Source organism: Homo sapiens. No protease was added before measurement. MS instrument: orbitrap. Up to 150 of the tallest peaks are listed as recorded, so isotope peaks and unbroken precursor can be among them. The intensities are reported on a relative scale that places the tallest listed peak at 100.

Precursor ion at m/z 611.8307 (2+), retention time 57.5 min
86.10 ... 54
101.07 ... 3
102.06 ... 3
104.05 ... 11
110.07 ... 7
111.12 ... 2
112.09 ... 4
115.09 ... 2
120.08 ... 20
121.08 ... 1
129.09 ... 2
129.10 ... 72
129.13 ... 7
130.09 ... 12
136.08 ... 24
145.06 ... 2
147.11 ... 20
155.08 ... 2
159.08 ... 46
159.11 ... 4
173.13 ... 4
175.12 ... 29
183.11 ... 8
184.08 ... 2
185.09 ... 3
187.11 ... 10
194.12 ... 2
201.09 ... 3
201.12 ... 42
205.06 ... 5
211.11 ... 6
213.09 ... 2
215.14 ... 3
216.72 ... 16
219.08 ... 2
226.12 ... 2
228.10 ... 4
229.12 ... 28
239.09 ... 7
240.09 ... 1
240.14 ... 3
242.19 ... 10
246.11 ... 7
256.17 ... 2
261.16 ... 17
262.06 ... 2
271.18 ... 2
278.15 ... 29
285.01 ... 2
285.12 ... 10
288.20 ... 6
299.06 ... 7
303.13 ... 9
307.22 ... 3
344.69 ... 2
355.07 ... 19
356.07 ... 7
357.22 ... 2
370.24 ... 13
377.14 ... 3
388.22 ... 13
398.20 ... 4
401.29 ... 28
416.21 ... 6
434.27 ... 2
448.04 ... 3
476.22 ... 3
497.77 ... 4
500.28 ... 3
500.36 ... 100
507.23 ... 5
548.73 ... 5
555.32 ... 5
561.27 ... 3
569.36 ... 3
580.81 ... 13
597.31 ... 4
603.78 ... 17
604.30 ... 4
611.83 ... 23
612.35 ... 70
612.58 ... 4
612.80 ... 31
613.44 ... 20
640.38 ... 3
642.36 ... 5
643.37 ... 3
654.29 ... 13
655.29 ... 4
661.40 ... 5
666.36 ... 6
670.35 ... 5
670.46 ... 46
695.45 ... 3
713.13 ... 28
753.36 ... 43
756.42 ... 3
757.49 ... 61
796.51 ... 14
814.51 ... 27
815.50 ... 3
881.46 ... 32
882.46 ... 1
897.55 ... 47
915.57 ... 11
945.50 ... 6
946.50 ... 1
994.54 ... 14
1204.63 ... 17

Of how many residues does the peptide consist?
Peptide length = 10 residues.

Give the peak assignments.
y(1): 147.11
y(2): 278.15
y(4): 507.23
y(5): 654.29
y(6): 753.36
y(7): 881.46
y(8): 994.54
b(2): 229.12
b(5): 569.36
b(8): 945.50
y(1)-H2O: 129.10
y(1)-NH3: 130.09
b(2)-H2O: 211.11
a(1): 102.06
a(2): 201.12
precursor^2: 611.83
internal FND: 377.14
internal VFND: 476.22
imm(L/I): 86.10
imm(M): 104.05
imm(F): 120.08
imm(F) M+1: 121.08
b(8) M+1: 946.50

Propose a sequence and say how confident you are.
EVIKVFNDMK (high, 99%)

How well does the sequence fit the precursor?
The deviation from the calculated m/z of 611.8286 is +3.4 ppm.

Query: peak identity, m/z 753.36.
The ion y(6) gives the peak at m/z 753.36; it corresponds to the last 6 residues (VFNDMK), charge 1+.

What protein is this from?
Cofilin-2 (CFL2, Q9Y281), residues 10 to 19.

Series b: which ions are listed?
b2, b5 and b8.